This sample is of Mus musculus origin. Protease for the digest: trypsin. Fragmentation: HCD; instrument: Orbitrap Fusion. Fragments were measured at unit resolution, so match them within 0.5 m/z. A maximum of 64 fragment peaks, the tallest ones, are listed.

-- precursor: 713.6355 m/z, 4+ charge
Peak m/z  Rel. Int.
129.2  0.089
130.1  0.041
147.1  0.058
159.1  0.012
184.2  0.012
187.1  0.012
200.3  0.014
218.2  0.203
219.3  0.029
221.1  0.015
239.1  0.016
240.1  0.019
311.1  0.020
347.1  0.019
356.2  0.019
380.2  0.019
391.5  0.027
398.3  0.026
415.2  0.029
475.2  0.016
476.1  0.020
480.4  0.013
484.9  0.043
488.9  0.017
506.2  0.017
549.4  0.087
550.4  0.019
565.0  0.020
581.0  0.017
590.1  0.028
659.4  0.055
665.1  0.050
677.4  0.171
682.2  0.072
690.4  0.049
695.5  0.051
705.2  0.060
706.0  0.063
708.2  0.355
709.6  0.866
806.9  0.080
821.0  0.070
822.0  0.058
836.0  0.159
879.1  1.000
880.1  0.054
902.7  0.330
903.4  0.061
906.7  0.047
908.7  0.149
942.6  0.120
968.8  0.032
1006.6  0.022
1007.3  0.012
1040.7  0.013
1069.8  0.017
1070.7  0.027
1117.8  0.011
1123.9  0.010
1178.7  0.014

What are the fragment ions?
* 879.1 = b23^3
* 709.6 = parent-H2O^4
* 902.7 = b24^3
* 218.2 = y2
* 836.0 = b22^3
* 942.6 = b17^2
* 129.2 = y1-H2O
* 549.4 = y9^2
* 706.0 = b13^2
* 147.1 = y1
* 906.7 = y15^2
* 484.9 = y8^2
* 391.5 = b3
* 1006.6 = b18^2

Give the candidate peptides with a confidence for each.
FSRPLLPSAATRLSQEEQVRTHEAK (secure, 99%)

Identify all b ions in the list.
b3, b13, b17, b18, b22, b23 and b24.

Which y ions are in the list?
y1, y2, y8, y9 and y15.

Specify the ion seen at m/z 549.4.
m/z 549.4: y9^2, the last 9 residues (EQVRTHEAK), charge 2+.

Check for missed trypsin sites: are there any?
n = 2; after R12 and R20.